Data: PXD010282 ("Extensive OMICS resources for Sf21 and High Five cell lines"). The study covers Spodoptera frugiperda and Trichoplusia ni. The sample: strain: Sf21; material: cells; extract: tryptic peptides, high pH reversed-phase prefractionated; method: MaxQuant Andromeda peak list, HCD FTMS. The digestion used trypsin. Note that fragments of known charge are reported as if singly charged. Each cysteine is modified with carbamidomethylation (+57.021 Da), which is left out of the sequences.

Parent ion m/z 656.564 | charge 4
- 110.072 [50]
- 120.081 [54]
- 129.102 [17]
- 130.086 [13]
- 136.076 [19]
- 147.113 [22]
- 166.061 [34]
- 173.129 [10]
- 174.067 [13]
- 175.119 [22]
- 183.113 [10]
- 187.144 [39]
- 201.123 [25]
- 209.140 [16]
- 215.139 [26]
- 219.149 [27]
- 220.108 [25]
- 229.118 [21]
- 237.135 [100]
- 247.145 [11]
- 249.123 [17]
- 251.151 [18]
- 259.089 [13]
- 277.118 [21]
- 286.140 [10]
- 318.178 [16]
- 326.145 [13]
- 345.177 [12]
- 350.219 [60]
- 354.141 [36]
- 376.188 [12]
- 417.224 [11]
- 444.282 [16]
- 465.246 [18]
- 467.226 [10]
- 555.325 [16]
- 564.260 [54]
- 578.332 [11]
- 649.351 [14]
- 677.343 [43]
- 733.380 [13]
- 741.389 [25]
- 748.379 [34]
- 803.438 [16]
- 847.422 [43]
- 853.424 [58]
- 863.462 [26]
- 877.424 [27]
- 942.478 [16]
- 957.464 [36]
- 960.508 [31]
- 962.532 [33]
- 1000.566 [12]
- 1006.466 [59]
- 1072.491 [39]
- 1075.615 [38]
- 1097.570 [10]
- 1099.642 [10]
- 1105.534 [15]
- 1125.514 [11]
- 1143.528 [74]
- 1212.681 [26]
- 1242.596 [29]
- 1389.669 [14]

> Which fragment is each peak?
y1: 147.11
y5: 555.33
y7: 741.39
y9: 957.46
y10: 1072.49
y11: 1143.53
y12: 1242.60
y13: 1389.67
b3: 417.22
b4: 564.26
b5: 677.34
b6: 748.38
b7: 877.42
b8: 1006.47
b9: 1105.53
y1-H2O: 129.10
y1-NH3: 130.09
y4-NH3^2+: 201.12
y11-H2O: 1125.51
b2-NH3: 237.14
a5: 649.35
internal-TL-CO: 187.14
internal-TL: 215.14
internal-FV-CO: 219.15
internal-EV: 229.12
internal-FV: 247.15
internal-EF-CO: 249.12
internal-EF: 277.12
internal-VAD: 286.14
internal-VEF: 376.19
H immonium: 110.07
F immonium: 120.08
Y immonium: 136.08

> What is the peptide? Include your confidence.
RPYM[+15.9949]LAEEVEFVADSEGEHGTLK
Confidence: 0.99

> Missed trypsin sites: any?
None.

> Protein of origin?
Pre-rRNA-processing protein TSR1 homolog (LOC118262148, A0A9R0E2N4, Spodoptera frugiperda), residues 249 to 271.

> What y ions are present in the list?
y1, y5, y7, y9, y10, y11, y12 and y13.

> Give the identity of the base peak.
What appears at m/z 237.135 is b2-NH3, namely the first 2 residues (RP), charge 1+ after loss of ammonia.